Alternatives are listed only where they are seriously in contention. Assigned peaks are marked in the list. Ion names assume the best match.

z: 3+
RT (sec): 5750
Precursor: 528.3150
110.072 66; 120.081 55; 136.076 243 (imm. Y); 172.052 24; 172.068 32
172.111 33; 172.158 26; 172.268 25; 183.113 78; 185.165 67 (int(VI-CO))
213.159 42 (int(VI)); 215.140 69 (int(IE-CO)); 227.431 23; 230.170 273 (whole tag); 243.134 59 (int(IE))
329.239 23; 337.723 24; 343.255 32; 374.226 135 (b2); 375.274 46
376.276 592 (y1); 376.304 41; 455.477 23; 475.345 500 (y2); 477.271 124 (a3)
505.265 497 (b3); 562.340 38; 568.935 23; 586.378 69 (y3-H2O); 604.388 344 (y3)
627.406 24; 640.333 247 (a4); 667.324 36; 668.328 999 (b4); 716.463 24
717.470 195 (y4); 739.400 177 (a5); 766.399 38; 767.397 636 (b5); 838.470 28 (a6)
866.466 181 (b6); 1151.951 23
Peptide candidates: {"(+229.16)-SGMYVVIEVK(+229.16)": "confident"}
Elemental formula: C67[13C]8H125N13[15N]2O19S
Explained intensity: 88%
Cleavages seen: 8 of 9
Precursor neutral mass: 1581.923 Da
Order not fixed by the main ion series: S1-G2

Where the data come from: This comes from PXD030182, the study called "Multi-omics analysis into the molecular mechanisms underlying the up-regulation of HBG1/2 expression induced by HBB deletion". The sample was sourced from Homo sapiens. The study asks how homozygous knockout of HBB in the human erythroid progenitor cell line HUDEP2 leads to up-regulation of HBG1/2 (fetal globin). Wild-type and HBB-knockout cells (three biological replicates each) were compared by ATAC-seq, RNA-seq, TMT-labelled proteomics and TiO2-enriched phosphoproteomics. Protease used: trypsin. Fragmentation: HCD; instrument: LTQ Orbitrap.